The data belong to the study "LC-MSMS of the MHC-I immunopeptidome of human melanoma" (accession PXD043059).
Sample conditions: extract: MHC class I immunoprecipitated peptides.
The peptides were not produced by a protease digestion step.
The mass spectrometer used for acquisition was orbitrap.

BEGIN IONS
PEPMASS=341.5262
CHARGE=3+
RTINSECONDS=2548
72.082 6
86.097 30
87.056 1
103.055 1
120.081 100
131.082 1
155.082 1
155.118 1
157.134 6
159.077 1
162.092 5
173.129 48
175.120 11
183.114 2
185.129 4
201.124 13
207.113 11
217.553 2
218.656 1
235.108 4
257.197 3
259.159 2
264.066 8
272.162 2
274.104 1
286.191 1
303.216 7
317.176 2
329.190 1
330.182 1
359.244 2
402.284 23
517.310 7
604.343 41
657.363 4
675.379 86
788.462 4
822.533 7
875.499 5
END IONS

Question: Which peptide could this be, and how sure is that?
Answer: {"FSIASDVKR": 0.99}

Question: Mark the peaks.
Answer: y1 175.12 | y2 303.22 | y3 402.28 | y4 517.31 | y4 2+ 259.16 | y5 604.34 | y6 675.38 | y7 788.46 | y8 875.50 | b2 235.11 | y2-NH3 286.19 | y6-H2O 657.36 | y6-H2O 2+ 329.19 | b3-H2O 330.18 | a2 207.11 | int. AS-CO 131.08 | int. IA-CO 157.13 | int. AS 159.08 | int. SI-CO 173.13 | int. SI-H2O 183.11 | int. IA 185.13 | int. SI 201.12 | int. SIA 272.16 | int. ASD 274.10 | immonium V 72.08 | immonium L/I 86.10 | immonium F 120.08

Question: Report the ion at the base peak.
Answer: The peak at m/z 120.081 is immonium F: the immonium ion of phenylalanine.